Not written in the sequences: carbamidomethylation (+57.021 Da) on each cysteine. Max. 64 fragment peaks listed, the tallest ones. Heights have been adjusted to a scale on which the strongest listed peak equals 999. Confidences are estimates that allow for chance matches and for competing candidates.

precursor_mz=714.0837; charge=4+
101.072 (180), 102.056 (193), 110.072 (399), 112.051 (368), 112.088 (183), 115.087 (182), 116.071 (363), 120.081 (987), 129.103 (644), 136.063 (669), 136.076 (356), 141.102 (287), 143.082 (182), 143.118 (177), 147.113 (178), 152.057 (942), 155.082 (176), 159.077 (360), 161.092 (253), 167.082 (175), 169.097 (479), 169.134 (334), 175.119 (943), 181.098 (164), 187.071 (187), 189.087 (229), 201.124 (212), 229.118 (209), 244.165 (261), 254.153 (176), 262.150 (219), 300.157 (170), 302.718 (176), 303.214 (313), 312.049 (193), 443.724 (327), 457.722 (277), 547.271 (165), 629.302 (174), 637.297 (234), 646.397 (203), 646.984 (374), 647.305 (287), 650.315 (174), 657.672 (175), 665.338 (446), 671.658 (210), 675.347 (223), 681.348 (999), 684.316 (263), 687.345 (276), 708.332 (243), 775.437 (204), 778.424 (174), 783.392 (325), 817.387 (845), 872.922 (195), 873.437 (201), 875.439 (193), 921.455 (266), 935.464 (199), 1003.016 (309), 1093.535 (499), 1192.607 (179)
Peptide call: STYREPT[Phospho]PPPSDGPVVGTCETLEKR
How sure: 98%
Mods: phosphorylation on T7 | Calculated monoisotopic mass: 2852.3052 Da | Cleavages seen: 12 of 24
Ion assignments: Imm-E at 102.056 | Imm-R-NH3 at 112.088 | Imm-Y at 136.076 | a2 at 161.092 | y1 at 175.119 | b2 at 189.087 | internal-GPV at 254.153 | y2 at 303.214 | b8-H3PO4(2+) at 457.722 | y9(2+) at 547.271 | b5 at 637.297 | y5 at 646.397 | y18(3+) at 646.984 | b13-H3PO4(2+) at 684.316 | y6 at 775.437 | b7-H3PO4 at 817.387 | y16(2+) at 872.922 | y17(2+) at 921.455 | y7 at 935.464 | y9 at 1093.535 | y10 at 1192.607

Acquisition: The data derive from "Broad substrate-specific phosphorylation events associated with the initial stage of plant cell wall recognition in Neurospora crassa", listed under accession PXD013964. Species of origin: Neurospora crassa. Sample conditions: strain: FGSC 2489; genotype: wild type; medium: Vogel's salts, pre-grown on 2% sucrose; treatment: D-glucose; dose: 2 mM; time: 2 minute; extract: IMAC phosphopeptide enrichment. The sample was digested using trypsin. The spectra were recorded on Q Exactive.